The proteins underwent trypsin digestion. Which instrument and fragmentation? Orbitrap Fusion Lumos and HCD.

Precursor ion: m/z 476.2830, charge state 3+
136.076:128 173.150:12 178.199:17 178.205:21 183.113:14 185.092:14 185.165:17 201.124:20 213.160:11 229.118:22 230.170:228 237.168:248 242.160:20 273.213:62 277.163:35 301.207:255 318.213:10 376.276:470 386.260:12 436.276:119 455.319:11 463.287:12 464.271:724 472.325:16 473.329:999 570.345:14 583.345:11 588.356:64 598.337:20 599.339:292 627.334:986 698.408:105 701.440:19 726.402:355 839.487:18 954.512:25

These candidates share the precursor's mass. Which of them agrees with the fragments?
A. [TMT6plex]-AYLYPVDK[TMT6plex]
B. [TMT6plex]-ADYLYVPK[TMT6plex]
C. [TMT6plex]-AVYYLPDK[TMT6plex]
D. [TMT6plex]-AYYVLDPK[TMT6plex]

Answer D: [TMT6plex]-AYYVLDPK[TMT6plex]. How many b and y ions match? 3 for A, 5 for B, 6 for C and 11 for D.

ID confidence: 99%
Ions assigned: 376.276 [y1] | 473.329 [y2] | 237.168 [y2^2] | 588.356 [y3] | 701.440 [y4] | 301.207 [b1] | 464.271 [b2] | 627.334 [b3] | 726.402 [b4] | 839.487 [b5] | 954.512 [b6] | 455.319 [y2-18] | 570.345 [y3-18] | 273.213 [a1] | 436.276 [a2] | 599.339 [a3] | 698.408 [a4] | 185.165 [int. VL-28] | 201.124 [int. LD-28] | 213.160 [int. VL] | 229.118 [int. LD] | 136.076 [Imm-Y] | 230.170 [intact tag]